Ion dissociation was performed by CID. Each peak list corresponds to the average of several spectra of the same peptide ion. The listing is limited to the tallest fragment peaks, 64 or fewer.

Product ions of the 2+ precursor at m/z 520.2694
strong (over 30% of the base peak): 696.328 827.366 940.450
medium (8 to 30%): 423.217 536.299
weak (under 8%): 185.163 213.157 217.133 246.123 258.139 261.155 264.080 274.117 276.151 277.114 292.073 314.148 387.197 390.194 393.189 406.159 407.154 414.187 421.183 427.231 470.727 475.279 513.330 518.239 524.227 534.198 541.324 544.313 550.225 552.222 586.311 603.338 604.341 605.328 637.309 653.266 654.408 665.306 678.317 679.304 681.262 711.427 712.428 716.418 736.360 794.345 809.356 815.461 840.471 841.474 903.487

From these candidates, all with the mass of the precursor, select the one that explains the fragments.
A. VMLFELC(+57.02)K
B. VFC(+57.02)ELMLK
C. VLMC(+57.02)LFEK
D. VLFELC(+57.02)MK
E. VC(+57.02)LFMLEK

VLMC(+57.02)LFEK, candidate C. The counts of b and y ions that match are 3 for A, 2 for B, 9 for C, 5 for D and 3 for E.

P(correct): 99%
Peak assignments: 827.366: y6 | 696.328: y5 | 940.450: y7 | 536.299: y4 | 423.217: y3 | 292.073: int(MC(+57.02)) | 552.222: int(MC(+57.02)LF) | 550.225: int(C(+57.02)LFE) | 421.183: int(C(+57.02)LF) | 276.151: y2 | 246.123: int(C(+57.02)L-CO) | 258.139: y2-H2O | 518.239: int(LMC(+57.02)L) | 213.157: b2 | 274.117: int(C(+57.02)L) | 679.304: y5-NH3 | 809.356: y6-H2O | 414.187: y6(2+) | 390.194: int(LFE) | 185.163: a2 | 678.317: y5-H2O | 470.727: y7(2+) | 264.080: int(MC(+57.02)-CO) | 277.114: int(FE) | 261.155: int(LF)